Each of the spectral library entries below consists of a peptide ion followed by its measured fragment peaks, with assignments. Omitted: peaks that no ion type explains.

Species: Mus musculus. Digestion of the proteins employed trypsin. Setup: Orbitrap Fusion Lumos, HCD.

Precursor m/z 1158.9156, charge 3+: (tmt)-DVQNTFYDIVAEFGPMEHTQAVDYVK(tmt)
120.081 [16] F immonium
136.076 [9] Y immonium
221.103 [4] int HT-H2O
230.170 [26] cleaved tag
239.114 [5] int HT
267.109 [7] int EH
279.098 [5] int YD
345.197 [26] b1
358.143 [6] int PME
376.276 [45] y1
416.271 [10] a2
426.166 [8] int FYD
444.266 [17] b2
475.344 [17] y2
572.325 [28] b3
636.352 [5] y9-H2O 2+
638.408 [52] y3
645.357 [5] y9 2+
658.373 [5] a4
686.368 [27] b4
753.435 [34] y4
759.420 [9] a5
769.405 [12] b5-H2O
787.415 [42] b5
852.503 [23] y5
906.488 [6] a6
916.473 [6] b6-H2O
923.540 [27] y6
934.483 [34] b6
1034.577 [11] y7-NH3
1051.599 [17] y7
1097.547 [16] b7
1152.646 [27] y8
1194.562 [5] b8-H2O
1195.552 [9] b8-NH3
1212.573 [100] b8
1289.704 [13] y9
1325.658 [28] b9
1326.661 [29] b9 M+1
1424.726 [22] b10
1425.728 [24] b10 M+1
1495.763 [11] b11
1624.806 [9] b12
1625.808 [11] b12 M+1
1703.861 [5] y13
1704.865 [7] y13 M+1
Certainty: very high

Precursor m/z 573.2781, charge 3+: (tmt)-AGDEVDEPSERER
175.119 [13] y1
230.170 [30] cleaved tag
230.635 [9] y3 2+
301.206 [8] b1
378.192 [8] y6-H2O 2+
378.685 [18] y6-NH3 2+
387.199 [100] y6 2+
442.715 [39] y7-H2O 2+
451.720 [62] y7 2+
473.256 [39] b3
509.233 [8] y8 2+
602.299 [51] b4
623.290 [7] y10 2+
659.311 [19] y5-NH3
701.368 [14] b5
709.316 [9] y12 2+
756.364 [22] y6-NH3
773.391 [9] y6
816.394 [84] b6
945.437 [18] b7
1000.435 [10] y8-NH3
1017.463 [7] y8
Certainty: very high

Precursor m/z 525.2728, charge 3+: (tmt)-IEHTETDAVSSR
158.092 [7] y1-NH3
175.119 [17] y1
203.103 [9] int TE-CO
217.082 [3] int TD
230.170 [16] cleaved tag
231.097 [8] int TE
245.124 [6] y2-NH3
262.151 [4] y2
267.109 [4] int EH
288.119 [6] int TDA
305.182 [36] b3 2+
315.260 [9] a1
332.157 [10] y3-NH3
343.254 [17] b1
346.700 [29] b4-H2O 2+
349.183 [17] y3
355.706 [13] b4 2+
411.222 [8] b5-H2O 2+
420.228 [5] b5 2+
431.225 [3] y4-NH3
444.302 [12] a2
448.251 [16] y4
461.746 [4] b6-H2O 2+
472.297 [100] b2
519.289 [56] y5
528.265 [6] b7 2+
581.361 [13] a3
609.356 [25] b3
634.315 [27] y6
691.337 [4] b11-H2O 2+
717.353 [3] y7-H2O
735.363 [40] y7
846.394 [8] y8-H2O
864.406 [19] y8
965.453 [10] y9
Certainty: very high